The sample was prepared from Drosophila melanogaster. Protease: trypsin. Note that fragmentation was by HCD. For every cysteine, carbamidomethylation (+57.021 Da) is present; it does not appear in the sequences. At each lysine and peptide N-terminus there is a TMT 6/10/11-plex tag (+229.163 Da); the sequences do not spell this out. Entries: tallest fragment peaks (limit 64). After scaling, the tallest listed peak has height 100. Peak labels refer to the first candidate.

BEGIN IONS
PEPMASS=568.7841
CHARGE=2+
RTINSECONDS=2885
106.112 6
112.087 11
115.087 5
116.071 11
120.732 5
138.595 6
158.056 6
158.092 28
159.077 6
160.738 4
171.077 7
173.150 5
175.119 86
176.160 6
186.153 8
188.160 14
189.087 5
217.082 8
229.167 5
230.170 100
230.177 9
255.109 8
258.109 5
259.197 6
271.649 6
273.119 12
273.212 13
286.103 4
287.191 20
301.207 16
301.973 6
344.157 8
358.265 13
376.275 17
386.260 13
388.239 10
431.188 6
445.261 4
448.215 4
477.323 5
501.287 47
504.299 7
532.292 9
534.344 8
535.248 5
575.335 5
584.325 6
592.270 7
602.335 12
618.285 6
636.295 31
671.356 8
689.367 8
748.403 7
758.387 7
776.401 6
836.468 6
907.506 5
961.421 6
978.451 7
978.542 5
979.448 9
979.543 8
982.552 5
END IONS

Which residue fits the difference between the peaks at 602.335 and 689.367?
With a residue mass of 87.032, serine (S) matches the gap of 87.032.

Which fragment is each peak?
230.170 intact tag, 175.119 y1+, 501.287 b3+, 636.295 y6+, 158.092 y1-NH3+, 287.191 b1+, 358.265 a2+, 386.260 b2+, 273.119 y2-NH3+, 602.335 b4+, 112.087 imm(R-NH3), 217.082 int DT, 344.157 y3-NH3+, 689.367 b5+, 671.356 b5-H2O+, 748.403 a6+, 171.077 int TS-H2O, 758.387 b6-H2O+, 259.197 a1+, 584.325 b4-H2O+, 159.077 int SA, 618.285 y6-H2O+, 431.188 y4-NH3+, 776.401 b6+, 189.087 int TS, 535.248 y5+, 448.215 y4+

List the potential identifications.
GVDTSSADR [high, 90%]

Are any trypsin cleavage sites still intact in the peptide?
Missed cleavages: none.

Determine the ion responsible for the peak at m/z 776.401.
The m/z 776.401 peak is b6+, meaning the first 6 residues (GVDTSS), charge 1+.